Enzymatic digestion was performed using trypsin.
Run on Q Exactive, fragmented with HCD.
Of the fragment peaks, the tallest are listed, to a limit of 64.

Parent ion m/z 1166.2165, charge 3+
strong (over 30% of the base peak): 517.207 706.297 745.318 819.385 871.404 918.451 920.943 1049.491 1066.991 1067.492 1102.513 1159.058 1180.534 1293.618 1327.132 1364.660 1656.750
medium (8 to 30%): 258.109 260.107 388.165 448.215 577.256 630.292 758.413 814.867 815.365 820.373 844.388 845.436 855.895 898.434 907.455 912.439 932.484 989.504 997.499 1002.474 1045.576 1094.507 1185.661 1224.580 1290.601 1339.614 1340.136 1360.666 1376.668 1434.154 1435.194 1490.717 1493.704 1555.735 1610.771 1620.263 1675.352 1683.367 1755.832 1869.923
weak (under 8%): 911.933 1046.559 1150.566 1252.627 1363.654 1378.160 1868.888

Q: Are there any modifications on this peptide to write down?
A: Yes, this peptide carries carbamidomethylation on C1.

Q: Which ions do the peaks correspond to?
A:
1180.53,y10
1049.49,y9
1102.51,b18++
1327.13,y22++
819.39,y7
1067.49,b17++ iso1
918.45,y8
920.94,b15++
1656.75,y14
706.30,y6
1364.66,y12
1159.06,b19++
1293.62,y11
745.32,b6
871.40,b14++
1066.99,b17++
517.21,b4
388.17,b3
260.11,b2
577.26,y5
815.37,b13++ iso1
448.22,y4
1493.70,y13
820.37,y14-NH3++
1376.67,y23++
844.39,b7
1224.58,b20++
814.87,b13++
1610.77,y27-NH3++
630.29,b5
1002.47,b16++
1755.83,y15
1490.72,y25++
912.44,b15-NH3++
258.11,int. QE
911.93,b15-H2O++

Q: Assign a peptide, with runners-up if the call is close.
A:
- C(cam)VQELDVPHFHHELVYEAIMMVLEEGSER | confident, 99%

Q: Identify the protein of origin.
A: Programmed cell death protein 4 (NEMVEDRAFT_v1g233387, A7SMV1), residues 327 to 355.

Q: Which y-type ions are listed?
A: y4, y5, y6, y7, y8, y9, y10, y11, y12, y13, y14, y15, y22, y23 and y25.

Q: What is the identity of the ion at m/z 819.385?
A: The peak at m/z 819.385 belongs to y7, i.e. the last 7 residues (LEEGSER), charge 1+.

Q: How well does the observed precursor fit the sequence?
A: Calculated m/z: 1166.2160; error: +0.4 ppm.